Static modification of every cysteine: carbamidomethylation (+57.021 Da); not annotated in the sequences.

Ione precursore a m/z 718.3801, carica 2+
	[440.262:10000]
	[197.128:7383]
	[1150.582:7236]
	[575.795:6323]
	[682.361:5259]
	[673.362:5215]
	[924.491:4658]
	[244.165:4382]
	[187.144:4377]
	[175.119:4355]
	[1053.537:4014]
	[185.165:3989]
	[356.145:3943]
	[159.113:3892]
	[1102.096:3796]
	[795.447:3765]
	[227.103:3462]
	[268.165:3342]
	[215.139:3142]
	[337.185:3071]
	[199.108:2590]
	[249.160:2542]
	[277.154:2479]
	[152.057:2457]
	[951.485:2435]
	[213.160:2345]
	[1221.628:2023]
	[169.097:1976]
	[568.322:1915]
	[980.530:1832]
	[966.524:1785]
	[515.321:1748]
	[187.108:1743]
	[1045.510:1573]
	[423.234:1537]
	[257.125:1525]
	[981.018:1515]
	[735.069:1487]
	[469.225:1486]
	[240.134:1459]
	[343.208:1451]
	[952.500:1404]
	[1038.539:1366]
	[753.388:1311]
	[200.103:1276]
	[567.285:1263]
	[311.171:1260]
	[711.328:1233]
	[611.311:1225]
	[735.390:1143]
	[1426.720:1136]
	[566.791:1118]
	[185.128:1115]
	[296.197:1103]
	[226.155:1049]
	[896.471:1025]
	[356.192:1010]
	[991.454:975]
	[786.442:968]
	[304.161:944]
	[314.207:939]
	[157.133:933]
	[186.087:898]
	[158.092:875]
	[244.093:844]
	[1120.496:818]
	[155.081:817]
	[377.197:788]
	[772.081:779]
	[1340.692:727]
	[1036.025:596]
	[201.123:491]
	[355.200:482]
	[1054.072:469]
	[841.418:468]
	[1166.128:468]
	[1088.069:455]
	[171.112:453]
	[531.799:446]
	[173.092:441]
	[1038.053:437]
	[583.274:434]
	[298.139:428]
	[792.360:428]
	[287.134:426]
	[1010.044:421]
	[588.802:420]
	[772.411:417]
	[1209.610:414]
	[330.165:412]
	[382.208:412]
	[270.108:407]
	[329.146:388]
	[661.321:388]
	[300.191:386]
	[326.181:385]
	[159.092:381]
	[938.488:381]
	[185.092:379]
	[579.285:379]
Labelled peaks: 155.081 internal TA-H2O | 158.092 y1-NH3 | 169.097 internal AP | 173.092 internal TA | 175.119 y1 | 187.144 a2 | 197.128 b2-H2O | 199.108 internal PE-CO | 215.139 b2 | 227.103 internal PE | 268.165 b3-H2O | 298.139 internal APE | 326.181 y3-NH3 | 343.208 y3 | 356.145 internal PEE | 356.192 internal LNQ | 423.234 y4-NH3 | 440.262 y4 | 566.791 y10-H2O(2+) | 567.285 y10-NH3(2+) | 568.322 y5 | 575.795 y10(2+) | 583.274 internal PEELN | 611.311 y11(2+) | 682.361 y6 | 711.328 internal PEELNQ | 795.447 y7 | 924.491 y8 | 1053.537 y9 | 1150.582 y10 | 1221.628 y11
Ranking:
* LTAPEELNQPPAR - near certain
Molecular formula: C62H102N18O21
Explained intensity: 51%
Cleavages seen: 10 of 12
Protein match: ATP-dependent RNA helicase, DEAD/DEAH box family (SPO3833, Q5LLT8)
Location: 422-434
Precursor neutral mass: 1434.746 Da

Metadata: The study covers Alteromonas macleodii and Ruegeria pomeroyi DSS-3. Proteolysis was carried out with trypsin. Mass spectrometer used: Orbitrap Fusion.